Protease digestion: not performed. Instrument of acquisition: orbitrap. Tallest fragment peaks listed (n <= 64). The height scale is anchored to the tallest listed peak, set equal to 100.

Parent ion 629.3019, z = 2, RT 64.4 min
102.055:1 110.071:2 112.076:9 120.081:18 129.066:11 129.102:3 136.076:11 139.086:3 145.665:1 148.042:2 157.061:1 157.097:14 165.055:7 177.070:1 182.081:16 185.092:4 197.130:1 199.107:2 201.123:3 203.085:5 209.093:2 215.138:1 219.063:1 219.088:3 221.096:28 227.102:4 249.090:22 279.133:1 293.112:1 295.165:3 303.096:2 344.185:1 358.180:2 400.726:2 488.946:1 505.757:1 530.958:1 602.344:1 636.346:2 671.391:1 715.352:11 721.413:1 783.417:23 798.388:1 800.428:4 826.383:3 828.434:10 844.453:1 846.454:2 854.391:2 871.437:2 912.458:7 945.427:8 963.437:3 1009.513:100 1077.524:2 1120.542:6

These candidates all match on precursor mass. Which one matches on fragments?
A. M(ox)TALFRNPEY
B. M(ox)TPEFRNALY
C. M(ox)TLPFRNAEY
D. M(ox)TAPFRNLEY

Selected: B, M(ox)TPEFRNALY.

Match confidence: high, 99%
What each peak is: E immonium 102.055 | F immonium 120.081 | Y immonium 136.076 | y1 182.081 | b2-CH4SO 185.092 | int TP 199.107 | int PE-H2O 209.093 | a2 221.096 | int PE 227.102 | b2 249.090 | y2 295.165 | y5 636.346 | int PEFRNA 715.352 | y6 783.417 | y7 912.458 | b8-H2O 945.427 | b8 963.437 | y8 1009.513